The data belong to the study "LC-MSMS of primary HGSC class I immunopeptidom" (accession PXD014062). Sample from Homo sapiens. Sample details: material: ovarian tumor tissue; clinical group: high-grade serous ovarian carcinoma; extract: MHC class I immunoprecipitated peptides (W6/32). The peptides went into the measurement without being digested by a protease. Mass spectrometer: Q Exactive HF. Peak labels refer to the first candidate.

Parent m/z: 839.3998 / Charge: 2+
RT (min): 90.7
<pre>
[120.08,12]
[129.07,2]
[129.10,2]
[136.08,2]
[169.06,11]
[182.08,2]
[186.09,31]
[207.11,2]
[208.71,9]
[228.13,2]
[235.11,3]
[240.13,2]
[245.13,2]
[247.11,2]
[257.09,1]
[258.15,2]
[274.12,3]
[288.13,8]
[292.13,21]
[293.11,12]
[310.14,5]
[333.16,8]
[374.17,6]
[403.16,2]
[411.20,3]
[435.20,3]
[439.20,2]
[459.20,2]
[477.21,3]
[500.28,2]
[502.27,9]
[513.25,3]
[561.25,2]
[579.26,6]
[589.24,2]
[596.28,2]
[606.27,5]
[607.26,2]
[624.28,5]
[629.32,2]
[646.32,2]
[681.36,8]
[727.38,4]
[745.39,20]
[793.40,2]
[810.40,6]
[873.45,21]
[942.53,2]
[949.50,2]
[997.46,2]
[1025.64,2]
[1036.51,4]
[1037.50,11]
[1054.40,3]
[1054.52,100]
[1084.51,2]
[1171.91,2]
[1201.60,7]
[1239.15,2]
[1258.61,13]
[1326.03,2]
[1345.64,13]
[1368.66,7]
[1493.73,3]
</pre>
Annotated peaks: y1 at 182.08, y2 at 310.14, y6 at 681.36, y7 at 810.40, y9 at 1054.52, y10 at 1201.60, y11 at 1258.61, y12 at 1345.64, b2 at 186.09, b3 at 333.16, b5 at 477.21, b6 at 624.28, b13 at 1368.66, y2-H2O at 292.13, y2-NH3 at 293.11, y9-H2O at 1036.51, y9-NH3 at 1037.50, b2-NH3 at 169.06, b4-NH3 at 403.16, b5-H2O at 459.20, b6-H2O at 606.27, a6 at 596.28, internal FS-CO at 207.11, internal VQ at 228.13, internal FS at 235.11, internal EK-H2O at 240.13, internal FP at 245.13, internal EK at 258.15, internal PFE at 374.17, internal FSGF at 439.20, internal PFEK at 502.27, internal PFEKGS at 646.32, F immonium at 120.08, Y immonium at 136.08
Assignment: GQFSGFPFEKGSVQY
ID confidence: 0.99
Not ruled out: none found
Formula: C79H108N18O23; Calculated monoisotopic mass: 1676.7835 Da; Error: +0.9 ppm; Share of listed intensity explained: 74%; Bond coverage: 9 of 14; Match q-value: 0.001; Protein match: Protein DEK (DEK, P35659); Residues the ladder does not order: G1-Q2, P7-F8, K10-V13